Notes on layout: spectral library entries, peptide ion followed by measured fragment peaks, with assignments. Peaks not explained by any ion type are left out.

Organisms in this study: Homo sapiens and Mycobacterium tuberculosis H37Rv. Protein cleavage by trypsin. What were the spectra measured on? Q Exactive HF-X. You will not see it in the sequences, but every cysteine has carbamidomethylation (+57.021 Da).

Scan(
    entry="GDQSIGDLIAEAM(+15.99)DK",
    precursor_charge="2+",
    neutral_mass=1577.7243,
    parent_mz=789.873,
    Mz=np.array([101.0710, 129.1020, 130.0860, 147.1130, 173.0570, 370.1360, 388.1450, 480.2120, 609.2520, 680.2920, 793.3790, 906.4640, 1014.5070, 1021.5060, 1078.5050, 1191.5980]),
    RelativeIntensity=np.array([880, 391, 321, 359, 264, 802, 462, 545, 465, 692, 336, 389, 888, 337, 1000, 425]),
    ion=["Q immonium", "y1-H2O", "y1-NH3", "y1", "b2", "b4-H2O", "b4", "y4", "y5", "y6", "y7", "y8", "y10-CH4SO", "y9", "y10", "y11"]
)
Confidence in the match: 99%